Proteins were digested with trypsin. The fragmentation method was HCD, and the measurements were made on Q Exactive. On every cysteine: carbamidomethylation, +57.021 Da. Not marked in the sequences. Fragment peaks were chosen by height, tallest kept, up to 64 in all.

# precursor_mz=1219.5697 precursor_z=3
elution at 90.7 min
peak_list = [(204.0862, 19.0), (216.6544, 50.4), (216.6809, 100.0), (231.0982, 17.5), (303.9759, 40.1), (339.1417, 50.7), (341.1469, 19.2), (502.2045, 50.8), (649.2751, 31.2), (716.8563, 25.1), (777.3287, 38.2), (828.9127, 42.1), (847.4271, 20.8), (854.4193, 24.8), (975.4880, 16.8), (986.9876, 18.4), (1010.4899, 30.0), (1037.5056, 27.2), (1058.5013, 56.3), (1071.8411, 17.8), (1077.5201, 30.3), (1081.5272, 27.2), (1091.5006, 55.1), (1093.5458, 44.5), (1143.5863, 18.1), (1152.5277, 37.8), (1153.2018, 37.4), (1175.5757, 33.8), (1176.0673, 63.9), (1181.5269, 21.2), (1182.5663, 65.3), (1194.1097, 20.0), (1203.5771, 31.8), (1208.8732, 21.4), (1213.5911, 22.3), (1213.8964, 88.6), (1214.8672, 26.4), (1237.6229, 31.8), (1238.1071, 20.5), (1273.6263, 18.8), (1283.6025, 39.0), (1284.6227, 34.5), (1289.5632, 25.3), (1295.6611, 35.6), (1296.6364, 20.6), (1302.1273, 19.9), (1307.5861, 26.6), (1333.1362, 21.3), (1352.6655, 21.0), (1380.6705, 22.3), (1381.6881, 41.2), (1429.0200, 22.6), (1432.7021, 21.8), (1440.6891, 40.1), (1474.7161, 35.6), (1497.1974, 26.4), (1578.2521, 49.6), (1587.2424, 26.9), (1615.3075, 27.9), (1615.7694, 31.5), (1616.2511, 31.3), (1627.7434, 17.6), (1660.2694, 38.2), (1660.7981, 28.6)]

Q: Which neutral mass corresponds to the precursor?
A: The expression (m/z − 1.00728) × 3 evaluates to 3655.687 Da.

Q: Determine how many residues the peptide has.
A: Peptide length = 31 residues.

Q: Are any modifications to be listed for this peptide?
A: Modifications to report: none.

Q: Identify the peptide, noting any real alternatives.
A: SNHYFQSQVSEPSTDEIFQHLTAYQQEVSTR
ID confidence: 99%

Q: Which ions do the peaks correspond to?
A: y(7) 847.4271, y(8) 1010.4899, y(9) 1081.5272, y(10) 1182.5663, y(11) 1295.6611, y(12) 1432.7021, y(12)^2+ 716.8563, y(14)^2+ 854.4193, y(16)^2+ 975.4880, y(20)^2+ 1175.5757, y(22)^2+ 1283.6025, y(23)^2+ 1333.1362, y(25)^2+ 1440.6891, y(27)^2+ 1578.2521, b(3) 339.1417, b(4) 502.2045, b(5) 649.2751, b(6) 777.3287, b(9) 1091.5006, b(11) 1307.5861, b(20)^2+ 1181.5269, b(11)-H2O 1289.5632, precursor-NH3^3+ 1213.8964, y(20)^2+ isotope 1176.0673

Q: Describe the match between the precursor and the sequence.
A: Calc. m/z 1219.5678, error +1.6 ppm.

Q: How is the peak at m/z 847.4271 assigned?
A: The ion y(7) accounts for m/z 847.4271: the last 7 residues (QQEVSTR), charge 1+.

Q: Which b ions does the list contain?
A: b3, b4, b5, b6, b9, b11 and b20.

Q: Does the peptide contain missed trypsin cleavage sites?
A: No missed sites.